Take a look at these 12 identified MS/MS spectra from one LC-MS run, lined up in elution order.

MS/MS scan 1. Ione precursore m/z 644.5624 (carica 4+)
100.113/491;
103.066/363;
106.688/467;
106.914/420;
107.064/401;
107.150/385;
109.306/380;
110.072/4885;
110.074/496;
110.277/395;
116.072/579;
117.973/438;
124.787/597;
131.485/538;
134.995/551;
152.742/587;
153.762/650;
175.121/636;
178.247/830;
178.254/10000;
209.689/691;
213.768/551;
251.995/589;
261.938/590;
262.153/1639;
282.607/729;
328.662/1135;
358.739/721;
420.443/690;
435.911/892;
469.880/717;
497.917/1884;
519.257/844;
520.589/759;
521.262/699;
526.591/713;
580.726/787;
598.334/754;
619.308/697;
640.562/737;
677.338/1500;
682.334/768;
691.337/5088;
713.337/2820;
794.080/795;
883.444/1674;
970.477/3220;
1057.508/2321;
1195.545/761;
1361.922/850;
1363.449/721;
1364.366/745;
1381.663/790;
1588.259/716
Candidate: (+229.16)-SSSRGPYESGSGHSSGLGHQESR
Match confidence: 0.90
Interpreted peaks:
  691.337 b12++
  110.072 H immonium
  970.477 y9
  713.337 y6
  1057.508 y10
  883.444 y8
  262.153 y2
  328.662 y5++
  519.257 y4
  1381.663 b12
  682.334 b12-H2O++
  619.308 b10++
  175.121 y1

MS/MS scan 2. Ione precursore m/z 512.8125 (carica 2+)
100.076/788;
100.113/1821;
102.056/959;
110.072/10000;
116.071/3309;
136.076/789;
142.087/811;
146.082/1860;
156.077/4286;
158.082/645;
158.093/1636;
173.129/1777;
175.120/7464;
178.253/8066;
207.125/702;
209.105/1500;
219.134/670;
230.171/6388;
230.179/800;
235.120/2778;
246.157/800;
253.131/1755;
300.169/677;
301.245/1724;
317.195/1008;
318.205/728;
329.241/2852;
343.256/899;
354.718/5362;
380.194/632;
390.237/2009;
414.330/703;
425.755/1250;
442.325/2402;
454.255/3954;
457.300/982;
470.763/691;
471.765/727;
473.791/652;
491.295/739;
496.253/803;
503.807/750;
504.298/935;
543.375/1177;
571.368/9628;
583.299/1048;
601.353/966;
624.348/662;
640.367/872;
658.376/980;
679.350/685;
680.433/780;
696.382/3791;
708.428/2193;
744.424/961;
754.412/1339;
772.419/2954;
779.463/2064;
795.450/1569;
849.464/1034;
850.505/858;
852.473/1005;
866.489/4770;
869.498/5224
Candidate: (+229.16)-VIEHAAR
Match confidence: 0.99
Interpreted peaks:
  110.072 H immonium
  571.368 b3
  175.120 y1
  230.171 intact tag
  354.718 b4++
  454.255 y4
  696.382 y6
  329.241 b1
  442.325 b2
  708.428 b4
  779.463 b5
  390.237 b5++
  301.245 a1
  158.093 y1-NH3
  209.105 internal HA
  425.755 b6++
  543.375 a3
  583.299 y5
  317.195 y3
  102.056 E immonium
  504.298 prec-NH3++
  850.505 b6
  246.157 y2
  680.433 a4
  503.807 prec-H2O++
  414.330 a2
  679.350 y6-NH3
  300.169 y3-NH3
  380.194 internal IEH

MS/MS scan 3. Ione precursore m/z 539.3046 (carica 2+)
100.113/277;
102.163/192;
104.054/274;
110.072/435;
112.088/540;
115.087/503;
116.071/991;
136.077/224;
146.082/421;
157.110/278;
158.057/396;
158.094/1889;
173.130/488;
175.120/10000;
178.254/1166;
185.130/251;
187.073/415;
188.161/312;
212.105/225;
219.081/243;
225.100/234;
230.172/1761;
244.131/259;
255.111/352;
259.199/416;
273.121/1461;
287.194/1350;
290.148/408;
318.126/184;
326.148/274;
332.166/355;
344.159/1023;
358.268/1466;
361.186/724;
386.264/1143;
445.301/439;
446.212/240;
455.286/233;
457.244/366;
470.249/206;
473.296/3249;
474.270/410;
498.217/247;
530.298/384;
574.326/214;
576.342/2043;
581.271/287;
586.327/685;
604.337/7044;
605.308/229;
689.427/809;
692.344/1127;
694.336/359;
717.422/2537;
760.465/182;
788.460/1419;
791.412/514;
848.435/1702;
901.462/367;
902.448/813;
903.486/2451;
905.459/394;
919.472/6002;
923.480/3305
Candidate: (+229.16)-GVSMIADR
Match confidence: 0.99
Interpreted peaks:
  175.120 y1
  604.337 b4
  473.296 b3
  717.422 b5
  903.486 b7
  576.342 a4
  158.094 y1-NH3
  230.172 intact tag
  358.268 a2
  273.121 y2-NH3
  788.460 b6
  287.194 b1
  386.264 b2
  692.344 y6
  344.159 y3-NH3
  689.427 a5
  361.186 y3
  586.327 b4-H2O
  112.088 R-NH3 immonium
  791.412 y7
  445.301 a3
  259.199 a1
  187.073 internal AD
  474.270 y4
  290.148 y2
  530.298 prec-H2O++
  457.244 y4-NH3
  332.166 internal SMI
  157.110 y1-H2O
  104.054 M immonium
  185.130 internal IA
  219.081 internal SM
  455.286 b3-H2O
  605.308 y5
  760.465 a6

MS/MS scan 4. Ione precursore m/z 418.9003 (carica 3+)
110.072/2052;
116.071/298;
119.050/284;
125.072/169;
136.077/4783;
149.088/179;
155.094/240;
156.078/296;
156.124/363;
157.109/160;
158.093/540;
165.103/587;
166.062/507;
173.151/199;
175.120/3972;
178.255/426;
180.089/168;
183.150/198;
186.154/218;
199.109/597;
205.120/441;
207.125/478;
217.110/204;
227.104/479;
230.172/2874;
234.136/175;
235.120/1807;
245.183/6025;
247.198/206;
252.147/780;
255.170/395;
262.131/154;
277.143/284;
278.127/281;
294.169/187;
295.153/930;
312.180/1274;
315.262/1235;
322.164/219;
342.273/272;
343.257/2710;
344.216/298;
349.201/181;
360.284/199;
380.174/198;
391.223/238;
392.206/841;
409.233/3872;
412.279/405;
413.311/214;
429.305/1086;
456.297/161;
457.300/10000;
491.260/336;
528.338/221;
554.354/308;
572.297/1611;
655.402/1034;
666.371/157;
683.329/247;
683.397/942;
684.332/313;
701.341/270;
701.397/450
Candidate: (+229.16)-INPEYPHR
Match confidence: 0.99
Interpreted peaks:
  457.300 b2
  136.077 Y immonium
  175.120 y1
  409.233 y3
  230.172 intact tag
  343.257 b1
  110.072 H immonium
  235.120 internal PH
  572.297 y4
  312.180 y2
  315.262 a1
  429.305 a2
  655.402 a4
  683.397 b4
  295.153 y2-NH3
  392.206 y3-NH3
  199.109 internal PE-CO
  158.093 y1-NH3
  227.104 internal PE
  207.125 internal PH-CO
  205.120 y3++
  554.354 b3
  701.341 y5
  683.329 y5-H2O
  391.223 y3-H2O
  294.169 y2-H2O
  157.109 y1-H2O
  666.371 b4-NH3

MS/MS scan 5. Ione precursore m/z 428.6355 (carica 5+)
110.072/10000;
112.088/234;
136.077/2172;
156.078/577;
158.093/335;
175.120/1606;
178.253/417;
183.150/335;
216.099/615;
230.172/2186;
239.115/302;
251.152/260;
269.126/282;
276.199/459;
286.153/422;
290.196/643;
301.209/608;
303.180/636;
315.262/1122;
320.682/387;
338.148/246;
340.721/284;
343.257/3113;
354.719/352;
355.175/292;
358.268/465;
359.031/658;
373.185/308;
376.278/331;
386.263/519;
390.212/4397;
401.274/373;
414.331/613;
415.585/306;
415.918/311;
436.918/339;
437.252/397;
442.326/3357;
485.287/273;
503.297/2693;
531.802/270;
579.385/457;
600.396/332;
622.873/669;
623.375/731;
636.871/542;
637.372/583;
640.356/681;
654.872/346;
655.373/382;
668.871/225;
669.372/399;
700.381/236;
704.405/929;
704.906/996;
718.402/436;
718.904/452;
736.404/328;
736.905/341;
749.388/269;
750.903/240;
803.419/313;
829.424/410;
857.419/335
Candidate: (+229.16)-LVHEM(+15.99)DRPLYHLSQR
Match confidence: 0.99
Interpreted peaks:
  110.072 H immonium
  390.212 y3
  442.326 b2
  343.257 b1
  503.297 y4
  230.172 intact tag
  136.077 Y immonium
  175.120 y1
  315.262 a1
  640.356 y5
  290.196 b3++
  303.180 y2
  216.099 internal SQ
  414.331 a2
  579.385 b3
  286.153 y2-NH3
  320.682 y5++
  354.719 b4++
  158.093 y1-NH3
  803.419 y6
  373.185 y3-NH3
  485.287 y4-H2O
  251.152 internal HL
  112.088 R-NH3 immonium
  668.871 b9++

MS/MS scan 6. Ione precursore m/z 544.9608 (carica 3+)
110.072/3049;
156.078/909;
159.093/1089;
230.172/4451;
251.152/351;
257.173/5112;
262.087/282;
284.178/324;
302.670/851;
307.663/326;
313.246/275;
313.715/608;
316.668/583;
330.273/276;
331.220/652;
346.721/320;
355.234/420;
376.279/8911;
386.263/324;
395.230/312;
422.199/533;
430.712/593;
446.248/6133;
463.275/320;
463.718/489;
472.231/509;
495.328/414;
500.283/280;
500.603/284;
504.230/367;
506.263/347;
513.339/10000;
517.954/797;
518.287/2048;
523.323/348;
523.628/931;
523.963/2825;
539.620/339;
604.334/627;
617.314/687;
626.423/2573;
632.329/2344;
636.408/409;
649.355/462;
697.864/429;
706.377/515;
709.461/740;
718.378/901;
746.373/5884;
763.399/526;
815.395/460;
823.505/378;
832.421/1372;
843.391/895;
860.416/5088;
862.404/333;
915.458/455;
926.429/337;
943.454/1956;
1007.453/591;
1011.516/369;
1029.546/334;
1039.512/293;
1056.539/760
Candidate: (+229.16)-TDWNNM(+15.99)LHK(+229.16)
Match confidence: 0.99
Interpreted peaks:
  513.339 y2
  376.279 y1
  446.248 b2
  746.373 b4
  257.173 y2++
  860.416 b5
  230.172 intact tag
  110.072 H immonium
  626.423 y3
  632.329 b3
  943.454 b6-CH4SO
  832.421 a5
  159.093 W immonium
  523.628 prec-CH4SO+++
  718.378 a4
  843.391 b5-NH3
  1056.539 b7-CH4SO
  709.461 y4-CH4SO
  331.220 b1
  604.334 a3
  313.715 y3++
  1007.453 b6
  495.328 y2-H2O
  823.505 y5-CH4SO
  251.152 internal LH
  262.087 internal NM(+15.99)

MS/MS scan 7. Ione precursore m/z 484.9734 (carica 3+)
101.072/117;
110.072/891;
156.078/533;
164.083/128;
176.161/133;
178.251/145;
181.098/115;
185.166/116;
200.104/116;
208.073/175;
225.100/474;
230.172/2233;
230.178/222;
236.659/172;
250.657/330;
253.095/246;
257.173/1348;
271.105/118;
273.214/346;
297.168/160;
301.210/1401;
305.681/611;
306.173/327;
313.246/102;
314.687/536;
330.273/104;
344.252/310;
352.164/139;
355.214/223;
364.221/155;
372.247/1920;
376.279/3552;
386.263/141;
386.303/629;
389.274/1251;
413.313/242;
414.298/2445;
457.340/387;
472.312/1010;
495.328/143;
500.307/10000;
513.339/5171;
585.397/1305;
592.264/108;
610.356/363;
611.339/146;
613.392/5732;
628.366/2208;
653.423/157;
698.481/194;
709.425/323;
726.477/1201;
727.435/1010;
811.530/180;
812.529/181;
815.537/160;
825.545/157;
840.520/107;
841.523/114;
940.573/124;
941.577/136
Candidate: (+229.16)-AAQIIVDHK(+229.16)
Match confidence: 0.99
Interpreted peaks:
  500.307 b3
  613.392 b4
  513.339 y2
  376.279 y1
  230.172 intact tag
  628.366 y3
  372.247 b2
  301.210 b1
  257.173 y2++
  585.397 a4
  726.477 b5
  472.312 a3
  727.435 y4
  110.072 H immonium
  305.681 y3-H2O++
  314.687 y3++
  225.100 internal DH-CO
  610.356 y3-H2O
  273.214 a1
  306.173 y3-NH3++
  709.425 y4-H2O
  344.252 a2
  253.095 internal DH
  355.214 y4-H2O++
  698.481 a5
  825.545 b6
  364.221 y4++
  611.339 y3-NH3
  495.328 y2-H2O
  352.164 internal VDH
  941.577 b7 isotope
  940.573 b7
  101.072 Q immonium
  200.104 internal AQ
  841.523 y5 isotope
  840.520 y5

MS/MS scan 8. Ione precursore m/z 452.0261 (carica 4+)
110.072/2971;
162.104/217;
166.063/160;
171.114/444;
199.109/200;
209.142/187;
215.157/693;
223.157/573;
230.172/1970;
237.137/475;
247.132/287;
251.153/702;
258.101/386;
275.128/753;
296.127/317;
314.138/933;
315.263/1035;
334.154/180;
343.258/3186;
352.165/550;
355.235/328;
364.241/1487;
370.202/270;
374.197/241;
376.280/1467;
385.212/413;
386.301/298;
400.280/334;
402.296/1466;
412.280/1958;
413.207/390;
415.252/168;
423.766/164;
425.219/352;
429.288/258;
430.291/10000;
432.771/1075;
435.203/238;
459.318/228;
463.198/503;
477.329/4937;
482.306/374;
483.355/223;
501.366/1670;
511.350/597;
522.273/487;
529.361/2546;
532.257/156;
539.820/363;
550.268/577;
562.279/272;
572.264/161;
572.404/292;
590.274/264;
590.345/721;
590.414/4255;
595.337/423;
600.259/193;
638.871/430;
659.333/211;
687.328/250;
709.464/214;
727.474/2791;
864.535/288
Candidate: (+229.16)-LSVPTDVHHLTK(+229.16)
Match confidence: 0.99
Interpreted peaks:
  430.291 b2
  477.329 y2
  590.414 y3
  343.258 b1
  110.072 H immonium
  727.474 y4
  529.361 b3
  230.172 intact tag
  412.280 b2-H2O
  501.366 a3
  364.241 y4++
  376.280 y1
  402.296 a2
  432.771 y5++
  315.263 a1
  314.138 internal PTD
  275.128 internal HH
  590.345 y8++
  251.153 internal HL
  511.350 b3-H2O
  550.268 internal PTDVH
  223.157 internal HL-CO
  352.165 internal DVH
  237.137 internal VH
  171.114 internal PT-CO
  638.871 y9++
  385.212 internal SVPT
  413.207 internal VPTD
  482.306 y6++
  539.820 y7++
  355.235 y4-H2O++
  296.127 internal PTD-H2O
  572.404 y3-H2O
  864.535 y5
  247.132 internal HH-CO
  687.328 internal PTDVHH
  374.197 internal VHH
  459.318 y2-H2O
  709.464 y4-H2O
  199.109 internal PT
  209.142 internal VH-CO
  423.766 y5-H2O++

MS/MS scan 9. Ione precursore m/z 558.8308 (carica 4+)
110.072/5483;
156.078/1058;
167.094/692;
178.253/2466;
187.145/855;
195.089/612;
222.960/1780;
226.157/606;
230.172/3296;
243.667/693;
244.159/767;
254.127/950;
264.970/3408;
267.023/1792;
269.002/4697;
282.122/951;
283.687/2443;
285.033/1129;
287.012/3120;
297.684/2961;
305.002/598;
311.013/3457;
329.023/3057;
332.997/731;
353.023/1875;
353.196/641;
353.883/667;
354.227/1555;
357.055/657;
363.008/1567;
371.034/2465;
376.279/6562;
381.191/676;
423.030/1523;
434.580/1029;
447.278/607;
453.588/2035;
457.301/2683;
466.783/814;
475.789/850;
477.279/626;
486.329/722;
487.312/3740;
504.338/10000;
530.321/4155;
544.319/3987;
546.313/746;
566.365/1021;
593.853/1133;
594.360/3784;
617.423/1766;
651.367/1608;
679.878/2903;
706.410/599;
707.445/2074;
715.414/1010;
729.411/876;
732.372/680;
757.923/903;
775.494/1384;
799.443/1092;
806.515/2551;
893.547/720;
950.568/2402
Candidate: (+229.16)-LGGHLVSGHVDGVGTIQK(+229.16)
Match confidence: 0.99
Interpreted peaks:
  504.338 y2
  376.279 y1
  110.072 H immonium
  544.319 b9++
  594.360 b4
  487.312 y2-NH3
  230.172 intact tag
  297.684 b4++
  679.878 b12++
  457.301 b3
  806.515 b6
  950.568 b8
  707.445 b5
  453.588 b12+++
  617.423 y3
  651.367 b11++
  354.227 b5++
  775.494 y5
  593.853 b10++
  799.443 b15-H2O++
  434.580 b11+++
  566.365 a4
  282.122 internal SGH
  757.923 b14++
  729.411 b13++
  475.789 b8++
  466.783 b8-H2O++
  244.159 y2-NH3++
  486.329 y2-H2O
  893.547 b7
  167.094 internal GH-CO
  381.191 internal VSGH
  195.089 internal GH
  447.278 b7++

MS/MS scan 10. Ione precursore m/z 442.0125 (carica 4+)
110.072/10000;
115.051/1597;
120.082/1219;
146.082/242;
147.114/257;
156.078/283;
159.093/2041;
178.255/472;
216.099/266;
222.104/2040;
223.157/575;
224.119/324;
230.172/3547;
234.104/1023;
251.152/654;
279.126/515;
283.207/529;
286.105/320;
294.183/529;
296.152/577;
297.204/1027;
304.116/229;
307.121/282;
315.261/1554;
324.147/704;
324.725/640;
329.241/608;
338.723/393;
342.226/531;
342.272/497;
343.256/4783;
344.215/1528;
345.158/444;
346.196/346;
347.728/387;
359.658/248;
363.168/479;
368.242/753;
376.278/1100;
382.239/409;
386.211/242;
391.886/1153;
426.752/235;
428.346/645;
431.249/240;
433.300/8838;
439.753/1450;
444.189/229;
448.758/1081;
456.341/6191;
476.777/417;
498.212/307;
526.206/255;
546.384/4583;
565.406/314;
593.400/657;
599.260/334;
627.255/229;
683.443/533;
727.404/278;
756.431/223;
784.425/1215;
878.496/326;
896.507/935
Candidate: (+229.16)-ILHTSDWHLGK(+229.16)
Match confidence: 0.99
Interpreted peaks:
  110.072 H immonium
  433.300 y2
  456.341 b2
  343.256 b1
  546.384 y3
  230.172 intact tag
  159.093 W immonium
  315.261 a1
  439.753 b6-H2O++
  376.278 y1
  448.758 b6++
  297.204 b3++
  896.507 b6
  324.147 internal WH
  593.400 b3
  251.152 internal LH
  428.346 a2
  296.152 internal WH-CO
  223.157 internal LH-CO
  683.443 y4
  342.226 y4++
  382.239 b5-H2O++
  338.723 b4-H2O++
  347.728 b4++
  878.496 b6-H2O
  286.105 internal TSD-H2O
  565.406 a3
  526.206 internal SDWH
  426.752 y5-NH3++
  304.116 internal TSD

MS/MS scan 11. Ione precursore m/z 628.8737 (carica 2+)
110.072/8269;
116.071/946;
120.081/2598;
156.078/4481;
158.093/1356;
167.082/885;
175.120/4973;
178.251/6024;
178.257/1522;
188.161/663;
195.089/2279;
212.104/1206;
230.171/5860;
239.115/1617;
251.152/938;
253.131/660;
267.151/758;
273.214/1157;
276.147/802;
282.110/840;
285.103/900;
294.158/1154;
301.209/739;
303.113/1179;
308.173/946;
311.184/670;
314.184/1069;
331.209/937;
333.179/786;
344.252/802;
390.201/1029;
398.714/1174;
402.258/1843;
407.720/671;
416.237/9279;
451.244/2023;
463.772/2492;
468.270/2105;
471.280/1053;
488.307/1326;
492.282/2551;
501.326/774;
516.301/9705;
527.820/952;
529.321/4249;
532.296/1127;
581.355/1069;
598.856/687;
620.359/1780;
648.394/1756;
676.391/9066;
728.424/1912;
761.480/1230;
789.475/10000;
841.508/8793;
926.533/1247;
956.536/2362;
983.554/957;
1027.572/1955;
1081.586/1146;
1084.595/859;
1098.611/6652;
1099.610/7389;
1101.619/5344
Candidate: (+229.16)-ADIFLHGVR
Match confidence: 0.99
Interpreted peaks:
  789.475 b5
  416.237 b2
  676.391 b4
  841.508 y7
  110.072 H immonium
  230.171 intact tag
  175.120 y1
  529.321 b3
  120.081 F immonium
  492.282 b7++
  463.772 b6++
  956.536 y8
  195.089 internal HG
  468.270 y4
  451.244 y4-NH3
  728.424 y6
  620.359 prec-NH3++
  648.394 a4
  158.093 y1-NH3
  926.533 b6
  761.480 a5
  273.214 a1
  294.158 internal HGV
  314.184 y3-NH3
  581.355 y5
  983.554 b7
  308.173 internal LHG
  251.152 internal LH
  331.209 y3
  501.326 a3
  301.209 b1

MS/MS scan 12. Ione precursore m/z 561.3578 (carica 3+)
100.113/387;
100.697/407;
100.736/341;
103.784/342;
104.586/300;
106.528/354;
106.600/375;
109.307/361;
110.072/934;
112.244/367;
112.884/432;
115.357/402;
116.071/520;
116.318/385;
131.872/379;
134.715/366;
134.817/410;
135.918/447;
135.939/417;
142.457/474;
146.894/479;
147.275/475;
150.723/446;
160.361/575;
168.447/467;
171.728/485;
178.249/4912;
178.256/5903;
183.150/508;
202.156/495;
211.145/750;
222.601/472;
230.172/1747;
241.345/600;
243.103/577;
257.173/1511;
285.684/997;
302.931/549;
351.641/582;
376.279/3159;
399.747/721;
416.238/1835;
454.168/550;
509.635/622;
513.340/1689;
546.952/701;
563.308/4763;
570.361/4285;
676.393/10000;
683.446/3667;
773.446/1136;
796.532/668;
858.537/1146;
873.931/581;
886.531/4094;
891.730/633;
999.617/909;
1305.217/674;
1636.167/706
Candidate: (+229.16)-ADFLPIILGHK(+229.16)
Match confidence: 0.99
Interpreted peaks:
  676.393 b4
  563.308 b3
  570.361 y3
  886.531 b6
  683.446 y4
  376.279 y1
  416.238 b2
  230.172 intact tag
  513.340 y2
  257.173 y2++
  858.537 a6
  773.446 b5
  285.684 y3++
  110.072 H immonium
  999.617 b7
  211.145 internal LP
  796.532 y5
  183.150 internal LP-CO

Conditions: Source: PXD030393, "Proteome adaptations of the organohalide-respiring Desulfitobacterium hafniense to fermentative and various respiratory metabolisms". The sample originates from Desulfitobacterium hafniense DCB-2. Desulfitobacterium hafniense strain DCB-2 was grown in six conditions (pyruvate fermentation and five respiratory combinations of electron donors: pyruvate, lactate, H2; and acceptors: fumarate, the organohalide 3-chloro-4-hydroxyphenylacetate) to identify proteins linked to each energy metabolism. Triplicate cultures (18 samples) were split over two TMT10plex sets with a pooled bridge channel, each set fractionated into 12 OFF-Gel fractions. The sample: strain: DCB-2; material: cells; extract: OFF-Gel peptide fraction; fraction: 10. The protein sample was treated with trypsin for digestion. The spectra come from Orbitrap Fusion Lumos, and fragmentation was by HCD.